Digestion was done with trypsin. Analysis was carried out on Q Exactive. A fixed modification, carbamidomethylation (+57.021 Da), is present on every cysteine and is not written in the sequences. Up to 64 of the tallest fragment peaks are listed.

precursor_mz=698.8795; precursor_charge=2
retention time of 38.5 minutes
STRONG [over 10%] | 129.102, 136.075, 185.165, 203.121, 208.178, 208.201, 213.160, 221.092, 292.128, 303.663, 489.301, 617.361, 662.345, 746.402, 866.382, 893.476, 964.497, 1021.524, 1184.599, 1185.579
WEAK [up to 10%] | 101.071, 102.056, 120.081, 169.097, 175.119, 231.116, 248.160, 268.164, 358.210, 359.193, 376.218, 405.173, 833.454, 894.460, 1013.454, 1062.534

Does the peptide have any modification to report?
Modifications to report: none.

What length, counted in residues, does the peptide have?
Residue count: 12.

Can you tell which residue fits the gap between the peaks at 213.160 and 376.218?
Delta = 163.058; match: tyrosine (Y) (residue mass 163.063).

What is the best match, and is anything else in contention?
IVYGAFEQIQTK, probability 0.99

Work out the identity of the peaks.
101.071	imm. Q
102.056	imm. E
120.081	imm. F
129.102	y1-H2O
136.075	imm. Y
185.165	a2
213.160	b2
221.092	internal-YG
248.160	y2
292.128	internal-YGA
358.210	b3-H2O
359.193	y3-NH3
376.218	b3
405.173	internal-FEQ
489.301	y4
617.361	y5
746.402	y6
893.476	y7
964.497	y8
1021.524	b9
1184.599	y10

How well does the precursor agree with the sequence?
The theoretical value, m/z 698.8772, yields a relative error of +3.3 ppm.

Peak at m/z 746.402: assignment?
m/z 746.402, ion y6, the last 6 residues (EQIQTK), charge 1+.